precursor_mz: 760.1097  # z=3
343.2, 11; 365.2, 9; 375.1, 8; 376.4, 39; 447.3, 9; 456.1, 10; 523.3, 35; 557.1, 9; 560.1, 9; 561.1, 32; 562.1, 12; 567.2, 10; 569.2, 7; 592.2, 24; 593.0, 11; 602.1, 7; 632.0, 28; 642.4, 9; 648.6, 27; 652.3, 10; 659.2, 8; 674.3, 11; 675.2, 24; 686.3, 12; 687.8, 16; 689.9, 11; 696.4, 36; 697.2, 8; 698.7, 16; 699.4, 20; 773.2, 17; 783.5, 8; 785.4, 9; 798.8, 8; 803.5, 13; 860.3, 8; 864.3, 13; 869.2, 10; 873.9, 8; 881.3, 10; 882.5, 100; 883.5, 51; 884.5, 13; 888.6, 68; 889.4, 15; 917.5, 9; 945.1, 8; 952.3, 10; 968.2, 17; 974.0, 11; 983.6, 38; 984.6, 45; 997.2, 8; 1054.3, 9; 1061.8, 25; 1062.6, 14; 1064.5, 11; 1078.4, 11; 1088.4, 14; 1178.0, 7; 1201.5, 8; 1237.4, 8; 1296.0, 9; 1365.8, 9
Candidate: DK[TMT6plex]EISPLVAITPFDFK[TMT6plex], probability 99%
Calculated mass: 2277.3026 Da
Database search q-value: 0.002
Species: Homo sapiens
Order taken from the database: D1-A9, F13-D14
Peaks accounted for: y1 at 376.4; y2 at 523.3; b9^2 at 592.2; b10^2 at 648.6; b11^2 at 699.4; y4 at 785.4; y5 at 882.5; y5+i at 883.5; b15^2 at 952.3; y6 at 983.6; a7 at 984.6

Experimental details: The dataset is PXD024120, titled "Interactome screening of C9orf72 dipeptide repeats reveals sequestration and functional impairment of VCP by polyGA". Sample origin: Homo sapiens. Digestion protease: trypsin. How were the spectra acquired? On Orbitrap Fusion Lumos, using CID. Fragment tolerance: 0.5 m/z.